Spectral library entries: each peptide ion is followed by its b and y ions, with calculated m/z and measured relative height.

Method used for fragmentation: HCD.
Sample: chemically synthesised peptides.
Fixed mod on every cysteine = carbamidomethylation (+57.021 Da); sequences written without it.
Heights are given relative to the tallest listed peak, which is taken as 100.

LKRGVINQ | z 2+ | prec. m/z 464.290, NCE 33
147.076 / 85% <y_1>
242.186 / 3% <b_2>
261.119 / 45% <y_2>
277.692 / 3% <b_5++>
334.234 / 19% <b_6++>
374.203 / 3% <y_3>
391.256 / 27% <b_7++>
398.287 / 9% <b_3>
407.748 / 3% <y_7++>
455.309 / 7% <b_4>
554.377 / 53% <b_5>
667.461 / 93% <b_6>
686.394 / 18% <y_6>
781.504 / 100% <b_7>
814.489 / 8% <y_7>

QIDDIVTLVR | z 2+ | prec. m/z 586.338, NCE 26
175.119 / 10% <y_1>
242.150 / 17% <b_2>
274.187 / 11% <y_2>
357.177 / 2% <b_3>
387.271 / 11% <y_3>
472.204 / 5% <b_4>
488.319 / 63% <y_4>
585.288 / 4% <b_5>
587.388 / 100% <y_5>
700.472 / 25% <y_6>
815.499 / 17% <y_7>
930.525 / 77% <y_8>
1043.609 / 5% <y_9>

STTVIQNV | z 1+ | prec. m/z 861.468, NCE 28
232.129 / 19% <y_2>
290.135 / 20% <b_3>
360.188 / 42% <y_3>
389.203 / 100% <b_4>
473.272 / 23% <y_4>
502.287 / 36% <b_5>
744.389 / 13% <b_7>

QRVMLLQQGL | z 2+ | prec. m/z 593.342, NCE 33
132.102 / 48% <y_1>
189.123 / 23% <y_2>
285.167 / 9% <b_2>
314.684 / 8% <b_5++>
317.182 / 13% <y_3>
371.226 / 13% <b_6++>
384.235 / 6% <b_3>
435.255 / 6% <b_7++>
515.276 / 24% <b_4>
527.795 / 9% <b_9++>
628.360 / 87% <b_5>
741.444 / 100% <b_6>
869.503 / 92% <b_7>
997.561 / 17% <b_8>
1054.583 / 7% <b_9>

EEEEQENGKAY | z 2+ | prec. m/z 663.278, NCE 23
182.081 / 75% <y_1>
253.118 / 100% <y_2>
259.092 / 51% <b_2>
381.213 / 15% <y_3>
388.135 / 14% <b_3>
405.193 / 4% <y_7++>
438.235 / 52% <y_4>
469.714 / 6% <y_8++>
517.178 / 10% <b_4>
534.236 / 17% <y_9++>
537.223 / 8% <b_9++>
552.278 / 54% <y_5>
572.741 / 50% <b_10++>
598.757 / 6% <y_10++>
681.320 / 61% <y_6>
774.279 / 14% <b_6>
809.379 / 38% <y_7>
888.322 / 9% <b_7>
938.421 / 27% <y_8>
945.343 / 7% <b_8>
1067.464 / 33% <y_9>
1073.438 / 21% <b_9>
1144.475 / 11% <b_10>
1196.507 / 1% <y_10>

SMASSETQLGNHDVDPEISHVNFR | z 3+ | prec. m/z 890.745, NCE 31
175.119 / 8% <y_1>
219.080 / 79% <b_2>
290.117 / 25% <b_3>
322.187 / 5% <y_2>
336.682 / 6% <y_5++>
377.149 / 6% <b_4>
380.198 / 6% <y_6++>
436.230 / 17% <y_3>
436.741 / 5% <y_7++>
501.262 / 3% <y_8++>
535.299 / 16% <y_4>
549.788 / 43% <y_9++>
607.302 / 4% <y_10++>
672.358 / 16% <y_5>
714.349 / 2% <y_12++>
759.390 / 41% <y_6>
782.879 / 9% <y_13++>
839.900 / 4% <y_14++>
868.411 / 16% <y_15++>
872.474 / 18% <y_7>
924.953 / 10% <y_16++>
935.414 / 1% <b_9>
988.982 / 2% <y_17++>
992.435 / 1% <b_10>
1001.516 / 5% <y_8>
1039.506 / 14% <y_18++>
1098.569 / 100% <y_9>
1104.027 / 5% <y_19++>
1147.543 / 11% <y_20++>
1191.059 / 16% <y_21++>
1213.596 / 16% <y_10>
1226.578 / 20% <y_22++>
1243.537 / 1% <b_12>
1312.664 / 9% <y_11>
1358.564 / 2% <b_13>
1427.691 / 9% <y_12>
1564.750 / 4% <y_13>
1572.659 / 6% <b_15>
1678.793 / 2% <y_14>
1735.815 / 3% <y_15>
1848.899 / 1% <y_16>